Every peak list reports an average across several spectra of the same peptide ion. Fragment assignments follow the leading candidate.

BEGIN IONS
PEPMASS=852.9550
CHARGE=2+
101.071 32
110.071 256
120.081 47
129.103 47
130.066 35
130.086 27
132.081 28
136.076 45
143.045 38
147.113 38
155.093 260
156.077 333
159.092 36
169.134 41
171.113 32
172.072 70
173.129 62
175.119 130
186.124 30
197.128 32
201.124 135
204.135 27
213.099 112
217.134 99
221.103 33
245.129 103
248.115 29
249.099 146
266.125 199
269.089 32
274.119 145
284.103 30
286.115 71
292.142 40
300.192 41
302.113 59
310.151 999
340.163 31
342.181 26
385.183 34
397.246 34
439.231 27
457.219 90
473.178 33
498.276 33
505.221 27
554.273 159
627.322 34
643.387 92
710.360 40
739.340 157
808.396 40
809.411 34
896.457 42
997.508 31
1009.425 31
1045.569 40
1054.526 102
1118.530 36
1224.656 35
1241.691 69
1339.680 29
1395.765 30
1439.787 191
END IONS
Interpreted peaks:
y1 +R: 175.119
y6: 643.387
y10: 1045.569
y12 +PV: 1241.691
y14 +PT: 1439.787
b2 +HQ: 266.125
y12-NH3: 1224.656
b2-H2O: 248.115
b2-NH3: 249.099
imm Q: 101.071
imm H: 110.071
Match: HQPTPVTSVDLLGQGR
Chance of being right: 90%
Elemental formula: C73H121N23O24
Calculated monoisotopic mass: 1703.8955 Da
Intensity explained: 22%
Cleavages seen: 5 of 15
Order not fixed by the main ion series: H1-Q2, P3-T4, P5-V6, T7-D10, L11-G15

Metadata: This sample is of Escherichia coli origin. Fragmentation by HCD.